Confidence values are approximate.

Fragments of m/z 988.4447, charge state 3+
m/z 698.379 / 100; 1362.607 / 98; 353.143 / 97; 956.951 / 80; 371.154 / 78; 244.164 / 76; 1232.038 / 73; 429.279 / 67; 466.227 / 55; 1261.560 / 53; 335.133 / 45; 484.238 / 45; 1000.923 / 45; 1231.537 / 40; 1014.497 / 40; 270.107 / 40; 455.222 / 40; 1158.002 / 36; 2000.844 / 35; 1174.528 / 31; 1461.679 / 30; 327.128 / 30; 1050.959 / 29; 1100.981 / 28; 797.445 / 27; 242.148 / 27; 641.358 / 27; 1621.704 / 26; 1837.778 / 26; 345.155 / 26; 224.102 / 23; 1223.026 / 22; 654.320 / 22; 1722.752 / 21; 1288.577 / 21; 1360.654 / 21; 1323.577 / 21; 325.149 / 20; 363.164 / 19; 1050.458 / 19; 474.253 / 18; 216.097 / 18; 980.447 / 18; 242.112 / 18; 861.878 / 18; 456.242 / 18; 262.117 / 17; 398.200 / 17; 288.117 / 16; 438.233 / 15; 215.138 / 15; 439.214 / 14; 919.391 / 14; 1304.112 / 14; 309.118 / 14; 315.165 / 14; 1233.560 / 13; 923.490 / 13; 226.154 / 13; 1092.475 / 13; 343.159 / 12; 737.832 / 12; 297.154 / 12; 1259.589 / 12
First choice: EGTTLFNTVYDTC(cam)VTSC(cam)GC(cam)VGPDGKPK (almost certain)
Chemical formula: C124H195N33O45S3 | Monoisotopic mass: 2962.3147 Da | Precursor error: -0.8 ppm | Intensity explained: 67% | Bonds covered: 19 of 26 | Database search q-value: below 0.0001 | Neutral mass: 2962.312 Da
Ion assignments:
mz,ion
215.14,int(TL)
216.10,int(NT)
226.15,y2-H2O
244.16,y2
262.12,int(FN)
270.11,b3-H2O
288.12,b3
297.15,int(NTV-H2O)
315.17,int(NTV)
327.13,int(GPDG)
345.16,int(FNT-H2O)
363.16,int(FNT)
371.15,b4-H2O
398.20,int(PDGK)
429.28,y4
484.24,b5-H2O
641.36,y6
698.38,y7
797.45,y8
861.88,y16^2
919.39,y17^2
1000.92,y18^2
1014.50,y10
1050.46,y19^2
1050.96,y19^2 isotope
1092.48,y20-NH3^2
1100.98,y20^2
1158.00,y21^2
1174.53,y11
1223.03,y22-NH3^2
1231.54,y22^2
1232.04,y22^2 isotope
1261.56,y12
1362.61,y13
1461.68,y14
1621.70,y15
1722.75,y16
1837.78,y17
2000.84,y18

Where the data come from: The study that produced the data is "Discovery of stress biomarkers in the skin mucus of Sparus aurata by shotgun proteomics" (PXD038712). The biological material was derived from Sparus aurata. Sample details: material: skin mucus; treatment: hypoxia. Proteins were cut into peptides with trypsin. Measured on Q Exactive.